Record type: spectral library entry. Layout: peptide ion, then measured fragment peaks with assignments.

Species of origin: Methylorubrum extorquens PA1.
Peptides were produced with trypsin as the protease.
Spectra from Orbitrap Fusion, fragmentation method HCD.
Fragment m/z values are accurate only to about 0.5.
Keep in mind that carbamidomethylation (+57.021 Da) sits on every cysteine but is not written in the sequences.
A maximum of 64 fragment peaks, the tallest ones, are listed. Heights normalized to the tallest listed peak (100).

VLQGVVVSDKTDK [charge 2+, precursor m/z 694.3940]
[891.52 100] = y8
[579.55 99]
[1047.58 90] = y10
[588.34 59] = y11²⁺ or y5-H2O
[185.11 54] = a2
[792.42 51] = y7
[272.14 42]
[580.22 42]
[213.16 38] = b2
[341.04 32] = b3
[285.18 30]
[990.71 28]
[398.28 27] = b4
[1158.67 27]
[1048.58 25] = y10 M+1
[645.16 24] = y12²⁺
[129.20 23] = y1-H2O
[469.44 21]
[892.61 20] = y8 M+1
[491.21 19] = y4
[685.99 17]
[497.36 16] = b5
[589.14 16]
[242.17 15]
[327.19 15]
[384.33 14]
[367.16 13]
[606.48 13]
[793.38 13] = y7 M+1
[370.09 12]
[596.40 12] = b6
[1175.86 12]
[339.09 11]
[570.51 11]
[1046.57 10]
[685.17 10]
[130.22 10]
[627.40 10]
[273.20 10]
[466.14 10]
[774.53 10]
[257.13 10]
[1045.93 9]
[855.82 9]
[1029.60 9] = y10-H2O
[1159.67 9]
[767.68 9]
[452.16 8]
[982.27 8]
[214.20 8]
[186.20 8]
[313.30 8] = a3
[1176.75 7]
[363.26 7] = y3
[673.44 7]
[147.19 6] = y1
[230.16 6]
[677.39 6] = b7-H2O
[262.07 6] = y2
[375.00 6]
[379.95 5]
[299.22 5]
[501.59 5]
[795.17 5]
Est. probability: 99%

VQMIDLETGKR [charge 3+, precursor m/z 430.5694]
[818.50 100] = y7
[217.13 88]
[461.27 63] = y4
[590.32 59] = y5
[703.51 52] = y6
[587.08 43] = b5 or y10-H2O²⁺
[352.38 42] = y6²⁺
[819.48 38] = y7 M+1
[466.31 35]
[409.72 35] = y7²⁺
[117.15 33]
[211.09 33] = b2-NH3
[360.16 30] = y3
[228.07 30] = b2
[244.19 29]
[175.05 28] = y1
[229.11 28]
[532.09 23] = y9²⁺
[245.15 22]
[201.14 21]
[471.33 20]
[931.54 20] = y8
[172.12 19]
[462.01 17]
[286.47 16]
[215.16 16]
[587.96 16]
[343.21 15] = y3-NH3 or y6-H2O²⁺
[800.46 15]
[129.13 15]
[704.50 15] = y6 M+1
[410.32 14]
[391.42 14]
[361.15 13]
[295.73 12] = y5²⁺
[166.95 12]
[130.15 12]
[591.32 11] = y5 M+1
[385.96 11]
[232.11 10]
[157.18 10] = y1-H2O
[359.13 10] = b3
[572.48 9]
[584.09 9]
[259.89 9]
[242.04 9]
[801.49 9]
[218.11 9]
[444.46 9]
[194.12 9]
[183.12 8]
[243.22 8]
[820.23 8]
[328.20 8]
[913.78 8]
[365.26 8]
[421.49 7]
[288.08 7]
[470.15 7]
[712.67 7]
[214.11 7]
[147.20 7]
[400.64 7] = y7-H2O²⁺
[227.17 7]
Est. probability: 99%

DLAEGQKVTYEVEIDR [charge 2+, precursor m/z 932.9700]
[606.22 100]
[719.22 51] = y12²⁺
[285.12 51]
[1024.51 50] = y8
[1123.62 46] = y9
[436.13 44]
[507.19 42]
[445.18 41]
[720.30 41]
[924.55 37]
[923.79 32] = p-H2O²⁺
[607.26 31]
[1251.72 28] = y10
[875.45 22] = y15²⁺
[549.33 21]
[876.09 20]
[229.14 19] = b2
[175.19 19] = y1
[818.81 19]
[389.18 17]
[841.33 17] = b8
[1025.56 17] = y8 M+1
[631.18 16]
[783.54 16] = y13²⁺
[691.36 16]
[214.17 14]
[620.36 14]
[450.25 14]
[521.28 14]
[201.12 14] = a2
[677.20 13]
[616.40 13]
[300.20 13] = b3
[774.58 13] = y13-H2O²⁺
[458.43 13]
[136.13 13] = imm. Y
[742.58 13]
[1436.71 13] = y12
[129.25 13]
[788.16 13]
[1124.66 13] = y9 M+1
[446.14 12]
[216.13 12]
[704.80 12]
[429.16 12] = b4
[900.27 12]
[302.33 12]
[112.25 12]
[354.25 12]
[809.91 12]
[786.79 12]
[626.39 12] = y10²⁺
[232.07 11]
[1220.65 11]
[532.50 11]
[648.31 11]
[721.37 11]
[530.02 11]
[790.73 10]
[331.16 10]
[185.24 10]
[819.78 10]
[614.22 10] = b6
[880.55 10]
Est. probability: 99%

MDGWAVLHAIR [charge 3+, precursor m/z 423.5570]
[159.09 100] = imm. W
[157.13 91] = y1-H2O
[660.37 88] = b6
[609.45 68] = y5
[496.24 66] = y4
[779.64 61] = y7
[474.38 59]
[708.48 54] = y6
[359.18 53] = y3
[248.70 39] = y4²⁺
[175.07 39] = y1
[185.25 38]
[589.43 37]
[661.37 35] = b6 M+1
[590.26 29]
[158.18 27]
[244.14 26]
[475.27 26]
[780.70 26] = y7 M+1
[430.20 24]
[201.07 24]
[390.41 23] = y7²⁺
[305.36 20] = y5²⁺
[610.34 20] = y5 M+1
[315.08 20]
[187.20 18]
[216.01 17]
[171.23 17]
[709.62 17] = y6 M+1
[662.37 16]
[288.17 16] = y2
[247.02 16] = b2
[132.19 15]
[230.19 13]
[174.02 12]
[483.76 11]
[130.14 11]
[199.14 11]
[322.19 11]
[511.84 11] = y9²⁺
[284.17 11]
[412.14 10]
[550.07 10]
[301.20 10]
[591.29 9]
[592.46 9]
[497.29 9] = y4 M+1
[258.16 9]
[173.10 9]
[384.17 9]
[690.67 9]
[300.11 9]
[414.32 9]
[342.07 8]
[143.19 8]
[202.14 8]
[387.23 8] = b7²⁺
[251.14 8]
[386.03 8]
[120.14 7]
[316.09 7]
[774.52 7]
[547.21 7]
[406.12 7]
Est. probability: 99%

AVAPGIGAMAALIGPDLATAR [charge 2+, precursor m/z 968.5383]
[800.51 100] = y8
[848.06 76] = y18²⁺
[913.61 48] = y9
[743.45 42] = y7
[895.54 39] = y9-H2O
[848.67 32]
[644.39 30]
[1168.78 28] = y12
[1097.68 26] = y11
[801.50 26] = y8 M+1
[1427.96 23] = y15
[1026.60 22] = y10
[1299.85 22] = y13
[975.93 19]
[960.22 16]
[669.45 14]
[758.58 14]
[637.48 14] = b8
[782.64 14]
[1046.59 14]
[396.07 14] = b5
[531.26 14] = y5
[509.18 13] = b6
[883.52 13] = y19²⁺
[527.44 13]
[1428.94 13] = y15 M+1
[828.54 13]
[268.16 12]
[185.11 12]
[850.02 11]
[645.44 10]
[839.56 10] = b10
[498.98 10]
[481.41 10] = a6
[413.42 10]
[783.67 9]
[171.15 9] = b2
[757.56 9]
[566.49 8] = b7
[1160.69 8]
[195.15 8]
[607.31 8]
[840.69 8]
[768.62 8] = b9
[411.10 8]
[1081.89 8]
[663.20 8]
[914.82 7]
[226.10 7]
[677.93 7]
[1023.64 7] = b12
[1232.77 7]
[240.26 7]
[129.21 7]
[599.19 7]
[950.16 7]
[598.23 7]
[272.19 7]
[952.68 7]
[809.76 7]
[155.15 6]
[1345.22 6]
[325.04 6]
[1169.61 6] = y12 M+1
Est. probability: 99%

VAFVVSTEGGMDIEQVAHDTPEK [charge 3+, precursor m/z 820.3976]
[972.69 100] = y18²⁺
[318.16 86] = b3
[1022.50 80]
[120.14 56] = imm. F
[417.23 36] = b4
[814.30 32] = y15²⁺
[878.65 30] = y16²⁺
[171.20 28] = b2
[929.26 27] = y17²⁺
[1072.09 26]
[389.25 24]
[726.47 24] = y6
[219.18 23]
[964.26 22]
[474.42 21] = y4
[373.25 21] = y3
[1153.70 20] = y10
[387.24 20]
[1154.65 20]
[247.07 19]
[319.04 18]
[418.19 18]
[869.85 18]
[897.93 18]
[812.92 17]
[697.90 16]
[1025.43 16]
[992.22 16]
[1104.17 15]
[273.14 15]
[856.53 15]
[950.99 15]
[940.14 15]
[1023.60 14]
[1039.39 14]
[794.09 14]
[789.45 13]
[975.22 13]
[589.18 12] = y5
[729.90 12]
[487.14 12]
[825.57 12]
[657.68 12]
[973.57 12]
[1013.20 12]
[1107.37 12]
[786.01 11]
[857.72 11]
[671.32 11]
[569.27 11]
[989.62 11]
[486.21 11]
[369.25 10]
[1140.16 10]
[933.07 10]
[785.37 10] = y14²⁺
[815.07 10]
[1131.19 10]
[757.09 10] = y13²⁺
[346.22 10]
[1007.69 10]
[199.11 10]
[983.87 10]
[990.52 10]
Est. probability: 99%